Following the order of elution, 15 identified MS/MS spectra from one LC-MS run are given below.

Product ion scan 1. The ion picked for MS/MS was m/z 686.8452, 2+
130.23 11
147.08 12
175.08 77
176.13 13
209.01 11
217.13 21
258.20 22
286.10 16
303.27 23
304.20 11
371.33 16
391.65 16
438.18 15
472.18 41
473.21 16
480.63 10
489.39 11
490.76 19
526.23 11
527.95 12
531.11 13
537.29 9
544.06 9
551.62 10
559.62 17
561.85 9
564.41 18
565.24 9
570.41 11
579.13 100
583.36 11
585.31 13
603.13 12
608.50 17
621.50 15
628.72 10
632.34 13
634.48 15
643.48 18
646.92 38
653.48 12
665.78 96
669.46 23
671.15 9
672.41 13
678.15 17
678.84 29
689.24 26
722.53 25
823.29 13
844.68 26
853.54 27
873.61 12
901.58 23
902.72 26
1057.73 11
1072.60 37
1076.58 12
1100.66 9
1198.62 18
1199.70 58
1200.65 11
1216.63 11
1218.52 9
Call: SEAGSALREPAER (prob. 0.90)
Molecular formula: C55H93N19O22 | Share of listed intensity explained: 30%
What each peak is:
* 175.08 = y1+
* 217.13 = b2+
* 286.10 = y2-H2O+
* 472.18 = y4+
* 473.21 = y4+ iso1
* 579.13 = y11++
* 583.36 = y5-H2O+
* 643.48 = y12++
* 678.15 = precursor-H2O++
* 853.54 = y7-NH3+
* 901.58 = b9+
* 1198.62 = b12+

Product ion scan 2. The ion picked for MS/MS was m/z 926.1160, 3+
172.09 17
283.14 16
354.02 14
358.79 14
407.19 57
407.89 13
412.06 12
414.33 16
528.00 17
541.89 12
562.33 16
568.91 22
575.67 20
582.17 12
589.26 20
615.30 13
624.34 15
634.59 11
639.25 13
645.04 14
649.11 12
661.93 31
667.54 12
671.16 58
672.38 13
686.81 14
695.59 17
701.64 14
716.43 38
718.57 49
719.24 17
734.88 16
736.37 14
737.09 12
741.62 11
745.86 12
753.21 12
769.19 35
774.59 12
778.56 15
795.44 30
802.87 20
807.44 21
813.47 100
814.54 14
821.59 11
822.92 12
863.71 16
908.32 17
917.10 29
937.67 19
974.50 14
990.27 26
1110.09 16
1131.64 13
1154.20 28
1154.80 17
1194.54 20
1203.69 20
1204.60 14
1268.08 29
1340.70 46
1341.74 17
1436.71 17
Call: GNAGAVAQERGPQAEPATGSNPPSAQTGR (prob. 0.90)
Molecular formula: C112H182N40O43 | Share of listed intensity explained: 47%
What each peak is:
* 172.09 = b2+
* 283.14 = b4-NH3+
* 358.79 = y7++
* 407.19 = y8++
* 661.93 = y14-H2O++
* 671.16 = y14++
* 716.43 = y7+
* 718.57 = b15++
* 795.44 = y8-H2O+
* 802.87 = b17++ or y24+++
* 813.47 = y8+
* 814.54 = y8+ iso1
* 990.27 = y20++
* 1154.20 = y23++
* 1203.69 = y24++
* 1268.08 = y26++
* 1340.70 = y14+
* 1341.74 = y14+ iso1
* 1436.71 = b15+

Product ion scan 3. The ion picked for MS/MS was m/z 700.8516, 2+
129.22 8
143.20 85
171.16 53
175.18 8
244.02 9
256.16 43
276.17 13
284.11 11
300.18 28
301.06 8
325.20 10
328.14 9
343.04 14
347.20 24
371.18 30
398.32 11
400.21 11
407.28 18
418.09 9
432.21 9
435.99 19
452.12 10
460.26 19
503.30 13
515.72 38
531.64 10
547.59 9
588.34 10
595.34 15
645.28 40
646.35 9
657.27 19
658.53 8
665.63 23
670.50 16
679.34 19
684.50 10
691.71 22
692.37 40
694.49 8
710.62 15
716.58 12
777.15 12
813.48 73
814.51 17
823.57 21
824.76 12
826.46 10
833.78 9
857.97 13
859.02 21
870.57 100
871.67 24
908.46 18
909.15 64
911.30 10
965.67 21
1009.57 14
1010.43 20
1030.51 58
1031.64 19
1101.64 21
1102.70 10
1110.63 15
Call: GIEAC(cam)GPAGQLATR (prob. 0.99)
Molecular formula: C57H97N19O20S | Share of listed intensity explained: 53%
What each peak is:
* 143.20 = a2+
* 171.16 = b2+
* 175.18 = y1+
* 276.17 = y2+
* 300.18 = b3+
* 347.20 = y3+
* 371.18 = b4+
* 407.28 = y8++
* 435.99 = y9++
* 460.26 = y4+
* 503.30 = a5+
* 515.72 = y10++
* 588.34 = y5+ or b6+
* 645.28 = y6+
* 646.35 = y6+ iso1
* 813.48 = y8+
* 814.51 = y8+ iso1
* 870.57 = y9+
* 871.67 = y9+ iso1
* 1030.51 = y10+
* 1031.64 = y10+ iso1
* 1101.64 = y11+
* 1102.70 = y11+ iso1

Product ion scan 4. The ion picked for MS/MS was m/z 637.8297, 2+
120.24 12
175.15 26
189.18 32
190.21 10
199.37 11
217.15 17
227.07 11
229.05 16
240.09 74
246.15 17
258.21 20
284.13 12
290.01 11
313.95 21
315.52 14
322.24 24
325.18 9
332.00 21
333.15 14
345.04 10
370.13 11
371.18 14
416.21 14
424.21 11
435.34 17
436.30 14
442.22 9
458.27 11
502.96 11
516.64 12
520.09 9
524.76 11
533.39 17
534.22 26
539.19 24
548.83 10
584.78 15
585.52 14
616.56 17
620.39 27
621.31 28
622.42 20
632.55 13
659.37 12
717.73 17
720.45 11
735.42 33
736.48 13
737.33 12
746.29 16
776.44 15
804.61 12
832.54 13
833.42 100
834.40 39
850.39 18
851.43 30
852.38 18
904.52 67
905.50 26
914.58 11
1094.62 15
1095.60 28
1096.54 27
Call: GSLIAGC(cam)EAAVAR (prob. 0.99)
Molecular formula: C52H91N17O18S | Share of listed intensity explained: 36%
What each peak is:
* 175.15 = y1+
* 240.09 = b3-H2O+
* 246.15 = y2+
* 258.21 = b3+
* 371.18 = b4+
* 416.21 = y4+
* 424.21 = b5-H2O+
* 442.22 = b5+
* 616.56 = y6+
* 659.37 = b7+
* 776.44 = y7+
* 833.42 = y8+
* 834.40 = y8+ iso1
* 904.52 = y9+
* 905.50 = y9+ iso1

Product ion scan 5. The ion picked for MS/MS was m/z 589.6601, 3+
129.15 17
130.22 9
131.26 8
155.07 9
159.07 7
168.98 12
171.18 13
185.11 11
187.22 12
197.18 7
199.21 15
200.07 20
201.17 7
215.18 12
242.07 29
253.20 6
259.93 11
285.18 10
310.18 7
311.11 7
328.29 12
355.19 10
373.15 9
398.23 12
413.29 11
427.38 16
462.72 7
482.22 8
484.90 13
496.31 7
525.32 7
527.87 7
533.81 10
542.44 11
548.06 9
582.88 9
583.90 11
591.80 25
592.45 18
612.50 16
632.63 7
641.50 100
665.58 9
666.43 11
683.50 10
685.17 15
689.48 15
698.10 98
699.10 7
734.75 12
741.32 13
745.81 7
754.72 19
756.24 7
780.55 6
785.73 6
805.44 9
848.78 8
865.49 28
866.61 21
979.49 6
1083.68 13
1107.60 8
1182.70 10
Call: ASTLIVVDDIKVDNHK (prob. 0.99)
Molecular formula: C77H131N21O26 | Share of listed intensity explained: 46%
What each peak is:
* 129.15 = y1-H2O+
* 159.07 = b2+
* 373.15 = b4+
* 398.23 = y3+
* 427.38 = y7++
* 484.90 = y8++
* 496.31 = y4-NH3+
* 542.44 = y9++
* 583.90 = precursor-H2O+++
* 591.80 = y10++
* 612.50 = y5+
* 632.63 = y11-H2O++
* 641.50 = y11++
* 666.43 = b7-H2O+
* 698.10 = y12++
* 754.72 = y13++
* 805.44 = y14++
* 848.78 = y15++
* 1083.68 = y9+
* 1182.70 = y10+

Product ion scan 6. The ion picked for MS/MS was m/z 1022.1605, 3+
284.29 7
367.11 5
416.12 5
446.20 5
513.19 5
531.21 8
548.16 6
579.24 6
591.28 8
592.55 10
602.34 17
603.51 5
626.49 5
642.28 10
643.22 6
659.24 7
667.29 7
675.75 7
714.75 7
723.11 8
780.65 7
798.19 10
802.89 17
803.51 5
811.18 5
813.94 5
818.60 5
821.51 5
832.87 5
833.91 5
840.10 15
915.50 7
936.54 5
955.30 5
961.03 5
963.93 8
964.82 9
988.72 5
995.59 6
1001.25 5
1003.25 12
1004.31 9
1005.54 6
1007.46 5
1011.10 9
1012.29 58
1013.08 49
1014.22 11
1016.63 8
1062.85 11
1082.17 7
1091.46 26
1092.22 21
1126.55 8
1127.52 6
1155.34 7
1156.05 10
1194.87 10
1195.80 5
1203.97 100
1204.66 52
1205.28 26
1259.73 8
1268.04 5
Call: ADDNDQPGAGTPPPATDIKPVSITDEMRR (prob. 0.99)
Molecular formula: C127H206N38O48S | Share of listed intensity explained: 45%
What each peak is:
* 416.12 = b4+
* 513.19 = b5-H2O+
* 531.21 = b5+
* 591.28 = y4+
* 602.34 = y10++
* 642.28 = b6-NH3+
* 659.24 = b6+
* 667.29 = b14++
* 723.11 = y12++
* 802.89 = y23+++
* 963.93 = y17++
* 1003.25 = y18-H2O++
* 1007.46 = y8+
* 1012.29 = y18++
* 1062.85 = y19++
* 1091.46 = y20++
* 1126.55 = y21++
* 1155.34 = y22++
* 1194.87 = y23-H2O++
* 1203.97 = y23++

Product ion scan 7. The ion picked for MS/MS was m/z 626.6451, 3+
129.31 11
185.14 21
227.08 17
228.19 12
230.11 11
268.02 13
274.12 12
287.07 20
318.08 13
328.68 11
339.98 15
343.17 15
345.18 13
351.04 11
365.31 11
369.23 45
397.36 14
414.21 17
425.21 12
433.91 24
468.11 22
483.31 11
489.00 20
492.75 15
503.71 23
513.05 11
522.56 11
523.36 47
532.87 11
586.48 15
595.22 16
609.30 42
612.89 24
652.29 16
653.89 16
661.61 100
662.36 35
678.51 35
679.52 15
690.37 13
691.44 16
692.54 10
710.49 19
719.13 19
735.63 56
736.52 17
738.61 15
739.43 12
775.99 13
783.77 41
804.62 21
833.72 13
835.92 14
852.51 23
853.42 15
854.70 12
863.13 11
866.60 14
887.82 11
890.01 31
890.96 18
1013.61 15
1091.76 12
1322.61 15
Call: VGDGLDPETQMGPLVHGR (prob. 0.99)
Molecular formula: C79H128N24O27S | Share of listed intensity explained: 37%
What each peak is:
* 185.14 = y3++
* 339.98 = y6++
* 369.23 = y3+
* 433.91 = y8++ or b9-H2O++
* 468.11 = y4+
* 612.89 = y11++
* 661.61 = y12++
* 678.51 = y6+
* 679.52 = y6+ iso1
* 719.13 = y13++
* 735.63 = y7+
* 736.52 = y7+ iso1
* 852.51 = b17++ or y16-H2O++
* 866.60 = y8+
* 890.01 = y17++

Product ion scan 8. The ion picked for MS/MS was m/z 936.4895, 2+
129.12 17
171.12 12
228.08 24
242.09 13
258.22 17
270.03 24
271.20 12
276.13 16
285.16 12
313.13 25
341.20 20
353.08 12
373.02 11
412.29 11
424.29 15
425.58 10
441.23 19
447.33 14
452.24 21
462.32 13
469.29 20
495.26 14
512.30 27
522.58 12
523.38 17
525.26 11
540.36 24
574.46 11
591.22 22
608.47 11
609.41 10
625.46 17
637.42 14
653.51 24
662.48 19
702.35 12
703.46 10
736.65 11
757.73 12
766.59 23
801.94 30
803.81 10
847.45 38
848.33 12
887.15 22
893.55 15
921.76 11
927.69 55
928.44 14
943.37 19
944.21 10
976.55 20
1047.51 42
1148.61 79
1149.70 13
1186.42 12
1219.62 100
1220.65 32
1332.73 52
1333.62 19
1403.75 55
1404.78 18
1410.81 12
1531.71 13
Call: VGLAQAIATAEGKAEGEEK (prob. 0.99)
Molecular formula: C79H134N22O30 | Share of listed intensity explained: 70%
What each peak is:
* 129.12 = a2+ or y1-H2O+
* 258.22 = y2-H2O+
* 276.13 = y2+
* 341.20 = b4+
* 441.23 = a5+
* 452.24 = b5-NH3+
* 462.32 = y4+
* 469.29 = b5+
* 512.30 = a6+
* 523.38 = b6-NH3+
* 540.36 = b6+
* 591.22 = y5+
* 625.46 = a7+
* 653.51 = b7+
* 662.48 = y6+
* 702.35 = y14++
* 766.59 = y15++
* 801.94 = y16++
* 847.45 = y8+
* 848.33 = y8+ iso1
* 887.15 = y18++
* 927.69 = precursor-H2O++
* 976.55 = y9+
* 1047.51 = y10+
* 1148.61 = y11+
* 1149.70 = y11+ iso1
* 1219.62 = y12+
* 1220.65 = y12+ iso1
* 1332.73 = y13+
* 1333.62 = y13+ iso1
* 1403.75 = y14+
* 1404.78 = y14+ iso1
* 1410.81 = b15+
* 1531.71 = y15+

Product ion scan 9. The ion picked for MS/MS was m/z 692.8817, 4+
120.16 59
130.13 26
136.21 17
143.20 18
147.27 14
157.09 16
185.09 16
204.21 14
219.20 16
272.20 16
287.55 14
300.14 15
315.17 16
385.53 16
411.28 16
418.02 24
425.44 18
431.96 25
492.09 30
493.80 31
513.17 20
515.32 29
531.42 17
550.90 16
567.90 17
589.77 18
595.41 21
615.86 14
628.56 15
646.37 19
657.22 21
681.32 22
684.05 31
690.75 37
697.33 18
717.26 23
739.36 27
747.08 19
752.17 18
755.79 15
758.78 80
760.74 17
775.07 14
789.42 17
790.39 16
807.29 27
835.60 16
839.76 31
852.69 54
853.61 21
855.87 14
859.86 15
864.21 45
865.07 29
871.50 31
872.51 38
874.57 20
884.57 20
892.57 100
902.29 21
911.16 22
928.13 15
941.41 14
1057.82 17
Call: ALAEAGIVFIGPNPGAIAAMGDKIESKK (prob. 0.90)
Molecular formula: C124H206N32O37S | Share of listed intensity explained: 27%
What each peak is:
* 120.16 = imm. F
* 130.13 = y1-NH3+
* 147.27 = y1+
* 157.09 = a2+
* 185.09 = b2+
* 513.17 = b6+
* 758.78 = y15++
* 864.21 = y17++
* 872.51 = b9+
* 892.57 = y18++

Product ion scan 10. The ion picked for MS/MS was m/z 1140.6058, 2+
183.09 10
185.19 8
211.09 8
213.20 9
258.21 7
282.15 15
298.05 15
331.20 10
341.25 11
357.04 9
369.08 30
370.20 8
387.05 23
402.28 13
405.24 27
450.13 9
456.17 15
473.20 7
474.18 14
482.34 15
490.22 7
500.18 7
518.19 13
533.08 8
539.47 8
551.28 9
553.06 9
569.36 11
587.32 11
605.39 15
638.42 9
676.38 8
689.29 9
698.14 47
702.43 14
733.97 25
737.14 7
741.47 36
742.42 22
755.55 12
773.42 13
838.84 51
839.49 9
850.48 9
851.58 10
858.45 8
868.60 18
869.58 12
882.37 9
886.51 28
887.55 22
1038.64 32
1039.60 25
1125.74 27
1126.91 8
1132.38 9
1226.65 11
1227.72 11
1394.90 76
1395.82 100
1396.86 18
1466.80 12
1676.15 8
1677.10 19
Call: SSTEISPLAPATSPSLPEIAGVR (prob. 0.99)
Molecular formula: C99H166N26O35 | Share of listed intensity explained: 49%
What each peak is:
* 258.21 = b3-H2O+
* 331.20 = y3+
* 402.28 = y4+
* 405.24 = b4+
* 490.22 = a5+
* 500.18 = b5-H2O+
* 518.19 = b5+
* 587.32 = b6-H2O+
* 605.39 = b6+
* 698.14 = y14++
* 702.43 = b7+
* 741.47 = y7+
* 742.42 = y7+ iso1
* 838.84 = y17++
* 858.45 = a9+
* 868.60 = b9-H2O+
* 869.58 = b9-H2O+ iso1
* 886.51 = b9+
* 1038.64 = y10+
* 1039.60 = y10+ iso1
* 1125.74 = y11+
* 1126.91 = y11+ iso1
* 1226.65 = y12+
* 1394.90 = y14+
* 1676.15 = y17+

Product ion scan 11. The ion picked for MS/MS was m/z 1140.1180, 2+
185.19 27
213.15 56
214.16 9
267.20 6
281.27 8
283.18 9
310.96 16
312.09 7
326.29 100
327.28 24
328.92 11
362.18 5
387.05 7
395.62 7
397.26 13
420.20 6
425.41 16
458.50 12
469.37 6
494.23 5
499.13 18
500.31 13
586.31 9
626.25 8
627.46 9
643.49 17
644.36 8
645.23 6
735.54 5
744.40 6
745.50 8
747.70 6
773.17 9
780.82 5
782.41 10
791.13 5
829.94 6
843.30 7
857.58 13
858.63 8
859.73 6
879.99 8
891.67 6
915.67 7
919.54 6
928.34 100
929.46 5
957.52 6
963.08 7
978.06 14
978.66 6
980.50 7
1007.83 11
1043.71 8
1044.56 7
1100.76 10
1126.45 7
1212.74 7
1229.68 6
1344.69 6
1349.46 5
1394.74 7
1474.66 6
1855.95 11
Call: IVLVPGQVEDDASVLTGSPQVR (prob. 0.99)
Molecular formula: C99H167N27O34 | Share of listed intensity explained: 55%
What each peak is:
* 185.19 = a2+
* 213.15 = b2+
* 326.29 = b3+
* 397.26 = a4+
* 425.41 = b4+
* 494.23 = a5+
* 499.13 = y4+
* 586.31 = y5+
* 626.25 = y6-NH3+
* 643.49 = y6+
* 644.36 = y6+ iso1
* 744.40 = y7+
* 857.58 = y8+
* 858.63 = y8+ iso1
* 928.34 = y18++
* 1043.71 = y10+
* 1212.74 = y12-NH3+
* 1229.68 = y12+
* 1344.69 = y13+
* 1394.74 = a14+

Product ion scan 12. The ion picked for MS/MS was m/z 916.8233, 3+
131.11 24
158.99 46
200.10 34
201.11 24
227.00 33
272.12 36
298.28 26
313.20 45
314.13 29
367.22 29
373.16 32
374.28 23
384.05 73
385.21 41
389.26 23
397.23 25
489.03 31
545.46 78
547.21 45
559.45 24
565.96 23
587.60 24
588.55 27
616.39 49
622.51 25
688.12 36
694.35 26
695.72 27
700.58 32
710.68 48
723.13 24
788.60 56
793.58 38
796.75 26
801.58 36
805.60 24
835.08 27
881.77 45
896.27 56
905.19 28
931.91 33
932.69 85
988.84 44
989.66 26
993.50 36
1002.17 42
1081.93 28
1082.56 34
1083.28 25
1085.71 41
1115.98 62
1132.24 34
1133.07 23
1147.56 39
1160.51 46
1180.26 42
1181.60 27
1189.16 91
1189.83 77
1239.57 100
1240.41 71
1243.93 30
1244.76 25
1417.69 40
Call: SAITGGTGQITGNFTVKDANDLSVLLR (prob. 0.99)
Molecular formula: C118H198N34O41 | Share of listed intensity explained: 23%
What each peak is:
* 131.11 = a2+
* 158.99 = b2+
* 272.12 = b3+
* 373.16 = b4+
* 587.60 = y5+
* 622.51 = y11++
* 700.58 = y6+
* 881.77 = y16++
* 931.91 = y17++
* 988.84 = y18++
* 1081.93 = b22++
* 1160.51 = y22++
* 1239.57 = y24++
* 1243.93 = y11+
* 1244.76 = y11+ iso1

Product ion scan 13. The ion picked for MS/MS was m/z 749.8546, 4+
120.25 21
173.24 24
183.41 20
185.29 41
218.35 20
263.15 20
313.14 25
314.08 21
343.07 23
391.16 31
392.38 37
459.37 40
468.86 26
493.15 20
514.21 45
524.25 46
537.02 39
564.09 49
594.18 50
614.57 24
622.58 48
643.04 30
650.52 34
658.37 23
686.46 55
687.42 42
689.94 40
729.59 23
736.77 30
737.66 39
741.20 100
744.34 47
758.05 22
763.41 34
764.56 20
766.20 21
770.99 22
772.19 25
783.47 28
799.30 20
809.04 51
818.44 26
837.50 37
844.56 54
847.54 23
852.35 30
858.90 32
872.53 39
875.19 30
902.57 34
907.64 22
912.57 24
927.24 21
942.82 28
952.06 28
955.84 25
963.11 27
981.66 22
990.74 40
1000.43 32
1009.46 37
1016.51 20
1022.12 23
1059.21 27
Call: VM(ox)RPGEPPTLDTAEAMFHSLFFDSER (prob. 0.85); alternatively something else (prob. 0.15)
Molecular formula: C132H198N34O42S2 | Share of listed intensity explained: 16%
What each peak is:
* 120.25 = imm. F
* 391.16 = y3+
* 392.38 = b7++
* 643.04 = y10++
* 658.37 = a6+
* 686.46 = b6+
* 783.47 = b7+
* 952.06 = y16++
* 981.66 = b9+
* 1000.43 = y8+
* 1059.21 = y18++

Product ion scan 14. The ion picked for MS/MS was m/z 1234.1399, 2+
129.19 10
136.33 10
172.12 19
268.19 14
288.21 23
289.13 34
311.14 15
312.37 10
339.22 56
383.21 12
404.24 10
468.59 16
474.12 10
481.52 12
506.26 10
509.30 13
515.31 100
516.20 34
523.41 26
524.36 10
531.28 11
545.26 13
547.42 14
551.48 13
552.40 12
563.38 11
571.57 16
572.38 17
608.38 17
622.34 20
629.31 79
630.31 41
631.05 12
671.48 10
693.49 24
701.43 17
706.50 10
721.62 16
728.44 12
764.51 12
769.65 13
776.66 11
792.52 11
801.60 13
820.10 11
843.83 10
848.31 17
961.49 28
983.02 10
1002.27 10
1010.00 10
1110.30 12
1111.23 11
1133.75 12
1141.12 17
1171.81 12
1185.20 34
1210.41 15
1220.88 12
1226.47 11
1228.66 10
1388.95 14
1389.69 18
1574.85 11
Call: VPGLALGIATADC(cam)GPILFADPENR (prob. 0.99)
Molecular formula: C109H175N29O34S | Share of listed intensity explained: 40%
What each peak is:
* 289.13 = y2+
* 339.22 = a4+
* 515.31 = y4+
* 516.20 = y4+ iso1
* 523.41 = a6+
* 551.48 = b6+
* 608.38 = b7+
* 630.31 = y5+
* 693.49 = a8+
* 701.43 = y6+
* 721.62 = b8+
* 764.51 = a9+
* 792.52 = b9+
* 848.31 = y7+
* 961.49 = y8+
* 1228.66 = y11+
* 1574.85 = y14+

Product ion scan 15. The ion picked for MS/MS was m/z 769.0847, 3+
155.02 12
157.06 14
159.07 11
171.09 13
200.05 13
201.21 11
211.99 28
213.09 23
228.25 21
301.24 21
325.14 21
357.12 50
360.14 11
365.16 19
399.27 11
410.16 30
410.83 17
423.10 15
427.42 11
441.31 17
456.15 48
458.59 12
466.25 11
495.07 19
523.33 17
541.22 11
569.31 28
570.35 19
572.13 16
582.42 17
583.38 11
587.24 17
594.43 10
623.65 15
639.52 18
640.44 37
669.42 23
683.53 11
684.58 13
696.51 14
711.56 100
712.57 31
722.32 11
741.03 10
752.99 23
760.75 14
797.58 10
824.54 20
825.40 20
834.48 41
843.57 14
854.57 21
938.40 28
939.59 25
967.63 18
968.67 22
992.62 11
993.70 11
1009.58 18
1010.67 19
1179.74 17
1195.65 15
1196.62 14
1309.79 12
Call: GAANILVFPNLDAANIAFQFAK (prob. 0.99)
Molecular formula: C108H165N27O29 | Share of listed intensity explained: 30%
What each peak is:
* 200.05 = b3+ or y2-H2O+
* 365.16 = y3+
* 427.42 = b5+
* 523.33 = b6-NH3+
* 639.52 = b7+
* 640.44 = y5+
* 684.58 = b14++
* 711.56 = y6+
* 712.57 = y6+ iso1
* 760.75 = y14++
* 824.54 = y7+
* 938.40 = y8+
* 992.62 = y9-NH3+
* 1009.58 = y9+
* 1195.65 = y11+
* 1196.62 = y11+ iso1

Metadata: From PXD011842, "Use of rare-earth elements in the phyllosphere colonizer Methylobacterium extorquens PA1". Sample species: Methylorubrum extorquens PA1. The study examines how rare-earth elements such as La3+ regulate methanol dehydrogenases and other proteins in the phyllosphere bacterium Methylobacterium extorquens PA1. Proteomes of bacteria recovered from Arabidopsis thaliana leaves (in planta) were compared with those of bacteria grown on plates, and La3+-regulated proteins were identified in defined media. Sample conditions: strain: PA1; material: bacterial cells. Enzyme used for proteolysis: trypsin. Instrument used: Orbitrap Fusion. Fragmentation used: HCD. Expect fragment mass errors of up to 0.5 m/z.